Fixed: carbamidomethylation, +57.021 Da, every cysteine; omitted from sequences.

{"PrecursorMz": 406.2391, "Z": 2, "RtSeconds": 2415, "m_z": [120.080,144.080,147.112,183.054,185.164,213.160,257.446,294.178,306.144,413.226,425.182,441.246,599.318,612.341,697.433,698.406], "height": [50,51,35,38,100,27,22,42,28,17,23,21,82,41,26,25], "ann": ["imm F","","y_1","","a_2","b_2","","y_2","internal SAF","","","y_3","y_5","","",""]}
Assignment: LVSAFFK (confidence 90%)
Theoretical neutral mass: 810.4640 Da | Precursor error: -0.4 ppm | Share of listed intensity explained: 61% | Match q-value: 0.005 | From protein: Probable peptidyl-glycine alpha-amidating monooxygenase pamn-1 (pamn-1, P83388) | Taxon: Caenorhabditis elegans

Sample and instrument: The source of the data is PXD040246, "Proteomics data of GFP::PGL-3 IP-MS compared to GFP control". This one is from Caenorhabditis elegans. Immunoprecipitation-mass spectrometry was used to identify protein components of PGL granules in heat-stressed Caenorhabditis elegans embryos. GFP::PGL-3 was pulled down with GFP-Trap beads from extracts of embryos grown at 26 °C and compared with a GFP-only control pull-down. Embryo extracts incubated with GFP-Trap beads, washed, boiled in SDS buffer, SDS-PAGE and in-gel digestion; nanoLC (C18, 73-min gradient) on Orbitrap Exploris 480 with FAIMS Pro (CV -45/-65), DDA, label-free quantification. The sample: material: embryos; treatment: heat stress (26 °C); extract: GFP-Trap immunoprecipitation. The peptides result from digestion with trypsin. The spectra come from Orbitrap Exploris 480, and fragmentation was by HCD.